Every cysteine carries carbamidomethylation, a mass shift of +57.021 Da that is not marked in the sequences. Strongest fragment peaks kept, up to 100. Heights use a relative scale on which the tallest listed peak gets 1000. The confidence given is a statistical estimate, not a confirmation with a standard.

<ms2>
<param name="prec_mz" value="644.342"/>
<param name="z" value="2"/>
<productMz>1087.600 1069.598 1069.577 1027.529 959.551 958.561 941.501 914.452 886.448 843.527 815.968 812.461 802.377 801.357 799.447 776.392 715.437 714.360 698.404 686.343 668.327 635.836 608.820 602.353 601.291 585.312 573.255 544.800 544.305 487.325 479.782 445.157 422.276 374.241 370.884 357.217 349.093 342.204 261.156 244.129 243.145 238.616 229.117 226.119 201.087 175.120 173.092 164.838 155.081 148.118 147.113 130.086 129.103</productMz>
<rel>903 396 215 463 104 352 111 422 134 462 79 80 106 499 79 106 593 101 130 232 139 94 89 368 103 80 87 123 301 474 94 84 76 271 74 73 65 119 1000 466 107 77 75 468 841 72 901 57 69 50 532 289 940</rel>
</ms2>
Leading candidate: AEEDKLDLLNK (confidence 99%)
Elemental formula: C55H94N14O21; Monoisotopic mass: 1286.6718 Da; Intensity explained: 85%; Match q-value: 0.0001; Neutral mass: 1286.669 Da; Residues whose order the peaks leave open: none
Fragment matches: y2 (261.156), y1-18 (129.103), y9 (1087.600), a2 (173.092), b2 (201.087), y6 (715.437), y1 (147.113), b7 (801.357), y4 (487.325), y2-17 (244.129), b9 (1027.529), y7 (843.527), b8 (914.452), y9-18 (1069.598), y5 (602.353), y8 (958.561), y9^2+ (544.305), y1-17 (130.086), y3 (374.241), b6 (686.343), b6-18 (668.327), a8 (886.448), y6-17 (698.404), internal LDL (342.204), y2-18 (243.145), prec-17^2+ (635.836), y8^2+ (479.782), y10^2+ (608.820), b5 (573.255), b4 (445.157), y7^2+ (422.276), internal LD (229.117), y3-17 (357.217), y1 iso1 (148.118)

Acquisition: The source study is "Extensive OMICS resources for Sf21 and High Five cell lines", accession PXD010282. Species in the dataset: Spodoptera frugiperda and Trichoplusia ni. Experimental condition: strain: High Five; material: cells; extract: tryptic peptides, high pH reversed-phase prefractionated; method: MaxQuant Andromeda peak list, HCD FTMS. Protein cleavage by trypsin. These are deconvoluted peaks, so an ion of higher charge, the precursor included, can appear at its 1+ m/z.